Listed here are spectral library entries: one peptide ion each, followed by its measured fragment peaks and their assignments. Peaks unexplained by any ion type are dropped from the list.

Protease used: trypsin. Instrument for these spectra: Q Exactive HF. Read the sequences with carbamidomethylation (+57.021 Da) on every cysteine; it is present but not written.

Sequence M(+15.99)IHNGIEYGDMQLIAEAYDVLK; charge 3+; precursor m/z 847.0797
(185.128,5.7) internal-IA
(199.180,10.9) internal-LI-CO
(227.175,8.0) internal-LI
(242.149,5.0) internal-QL
(260.106,14.8) internal-MQ
(260.196,13.2) y2
(336.119,16.0) internal-YGD
(359.265,10.4) y3
(474.293,13.6) y4
(573.746,35.2) b10++
(637.354,16.3) y5
(639.273,9.2) b11++
(654.337,5.2) a6
(682.334,21.8) b6
(694.296,6.8) b12-H2O++
(694.791,7.7) b12-NH3++
(703.295,19.8) b12++
(708.398,25.6) y6
(751.326,5.1) b13-NH3++
(759.835,15.9) b13++
(811.377,35.4) b7
(819.424,5.6) y7-H2O
(837.437,37.4) y7
(908.472,100.0) y8
(974.434,17.1) b8
(1021.557,64.1) y9
(1031.466,7.8) b9
(1082.490,8.3) b10-CH4SO
(1128.480,5.7) b10-H2O
(1134.640,30.6) y10
(1146.486,55.7) b10
(1245.662,8.0) y11-NH3
(1262.690,6.2) y11
(1277.517,15.8) b11
(1341.589,10.1) b12-CH4SO
(1405.592,18.1) b12
(1518.661,7.6) b13
Probability: 99%

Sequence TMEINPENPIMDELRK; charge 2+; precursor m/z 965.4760
(205.100,23.4) a2
(227.103,4.8) internal-PE
(233.095,32.2) b2
(261.090,4.2) internal-ME
(339.165,6.2) internal-EIN-H2O
(341.146,12.6) internal-NPE
(344.126,3.9) b3-H2O
(357.176,5.0) internal-EIN
(362.138,61.5) b3
(416.299,4.7) y3
(447.226,6.2) a4
(475.223,12.0) b4
(545.341,11.5) y4
(589.267,7.9) b5
(660.366,7.9) y5
(671.344,20.7) y11++
(728.364,10.7) y12++
(784.912,5.0) y13++
(791.407,10.0) y6
(849.436,6.0) y14++
(1001.545,45.2) y8
(1098.554,3.9) y9-NH3
(1115.589,18.1) y9
(1244.632,6.6) y10
(1323.660,3.8) y11-H2O
(1324.660,6.5) y11-NH3
(1341.685,100.0) y11
(1438.700,8.7) y12-NH3
(1455.728,38.3) y12
(1568.823,6.4) y13
(1697.839,3.9) y14
Probability: 99%

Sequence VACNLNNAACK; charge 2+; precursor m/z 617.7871
(87.056,6.6) imm(N)
(129.102,100.0) y1-H2O
(130.086,15.5) y1-NH3
(133.043,75.6) imm(C(cam))
(143.118,63.4) a2
(147.113,35.8) y1
(171.113,48.7) b2
(204.079,5.6) internal-AC-CO
(228.134,4.7) internal-NL
(232.075,21.2) internal-AC
(275.080,29.5) internal-CN
(307.143,42.7) y2
(331.143,17.7) b3
(346.117,6.8) internal-ACN
(378.180,29.8) y3
(388.164,6.5) internal-CNL
(449.218,26.3) y4
(524.224,24.5) y9-NH3++
(532.734,15.8) y9++
(563.258,21.2) y5
(677.304,68.6) y6
(790.387,42.1) y7
(887.401,5.8) y8-NH3
(904.430,47.9) y8
(1047.432,5.4) y9-NH3
(1064.459,31.6) y9
(1135.487,16.7) y10
Probability: 99%